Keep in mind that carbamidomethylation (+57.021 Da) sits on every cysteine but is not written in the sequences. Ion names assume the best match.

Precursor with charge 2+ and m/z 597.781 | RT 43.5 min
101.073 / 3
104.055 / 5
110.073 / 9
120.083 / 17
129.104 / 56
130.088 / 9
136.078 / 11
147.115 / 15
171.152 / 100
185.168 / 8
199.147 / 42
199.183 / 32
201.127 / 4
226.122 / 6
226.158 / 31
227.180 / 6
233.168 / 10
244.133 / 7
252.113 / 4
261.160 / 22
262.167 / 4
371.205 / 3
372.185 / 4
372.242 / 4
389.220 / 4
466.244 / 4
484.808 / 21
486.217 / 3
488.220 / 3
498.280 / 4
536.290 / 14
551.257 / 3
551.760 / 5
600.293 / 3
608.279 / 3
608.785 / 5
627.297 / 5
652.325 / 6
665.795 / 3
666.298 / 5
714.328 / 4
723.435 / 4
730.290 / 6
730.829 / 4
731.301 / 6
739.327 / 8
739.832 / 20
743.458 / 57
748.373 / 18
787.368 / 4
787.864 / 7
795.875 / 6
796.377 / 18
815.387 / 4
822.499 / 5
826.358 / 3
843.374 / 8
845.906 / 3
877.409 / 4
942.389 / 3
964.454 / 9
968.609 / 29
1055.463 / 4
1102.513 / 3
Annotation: 104.055 -> immonium M; 110.073 -> immonium H; 120.083 -> immonium F
Interpretation: MGSDTFHFPR
Probability correct: 0.60
Measured neutral mass: 1193.547 Da

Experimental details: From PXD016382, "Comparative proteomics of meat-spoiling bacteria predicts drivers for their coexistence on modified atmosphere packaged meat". Sample conditions: material: bacterial cells; medium: meat simulation medium; time: exponential growth phase. Digestion was done with trypsin. For these measurements the instrument was Q Exactive HF-X and fragmentation was done by HCD.